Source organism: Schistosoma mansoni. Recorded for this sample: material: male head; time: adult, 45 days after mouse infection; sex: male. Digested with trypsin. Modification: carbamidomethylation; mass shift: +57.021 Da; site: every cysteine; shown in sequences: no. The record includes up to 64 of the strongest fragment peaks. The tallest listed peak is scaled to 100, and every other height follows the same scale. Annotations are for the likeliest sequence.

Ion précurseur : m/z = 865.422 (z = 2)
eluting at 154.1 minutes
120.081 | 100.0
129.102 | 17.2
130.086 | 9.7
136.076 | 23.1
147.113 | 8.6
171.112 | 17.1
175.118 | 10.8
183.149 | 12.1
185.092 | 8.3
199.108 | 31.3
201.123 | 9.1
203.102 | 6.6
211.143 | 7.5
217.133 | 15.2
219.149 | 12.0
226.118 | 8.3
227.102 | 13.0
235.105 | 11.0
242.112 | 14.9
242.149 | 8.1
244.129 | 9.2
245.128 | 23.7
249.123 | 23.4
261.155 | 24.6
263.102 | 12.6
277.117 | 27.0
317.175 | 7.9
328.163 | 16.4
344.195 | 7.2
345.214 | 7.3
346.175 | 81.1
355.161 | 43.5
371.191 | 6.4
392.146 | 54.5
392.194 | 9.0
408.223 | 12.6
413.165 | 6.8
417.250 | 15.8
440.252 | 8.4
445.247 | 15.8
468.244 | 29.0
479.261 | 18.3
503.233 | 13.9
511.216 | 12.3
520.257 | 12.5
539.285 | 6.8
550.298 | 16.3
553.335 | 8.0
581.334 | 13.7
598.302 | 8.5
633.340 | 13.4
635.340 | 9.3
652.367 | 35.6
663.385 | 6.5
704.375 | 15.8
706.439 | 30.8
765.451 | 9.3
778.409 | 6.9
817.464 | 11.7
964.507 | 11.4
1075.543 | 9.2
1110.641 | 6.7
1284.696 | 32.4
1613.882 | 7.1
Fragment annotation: imm(F) at 120.08, y1-H2O at 129.10, y1-NH3 at 130.09, y1 at 147.11, y2-NH3 at 244.13, a2 at 249.12, y2 at 261.16, b2 at 277.12, internal-DIAA at 371.19, b3 at 392.15, y3 at 408.22, y4 at 479.26, y5 at 550.30, y6 at 663.39, y7 at 778.41, y9 at 964.51, y10-NH3 at 1075.54
Putative IDs:
1) FEDFVQSVDIAAFNK (99%)
Formula: C80H116N18O25 | Calculated mass: 1728.8359 Da | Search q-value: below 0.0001 | Protein's organism: Schistosoma mansoni
Likely also present: TPFVPEQILAIQMNK, charge 2, m/z 864.97; its peaks: b2 at 199.11, b3 at 346.18, y3 at 392.19, b4 at 445.25, y4 at 520.26, y5 at 633.34, y6 at 704.38, y7 at 817.46, y11 at 1284.70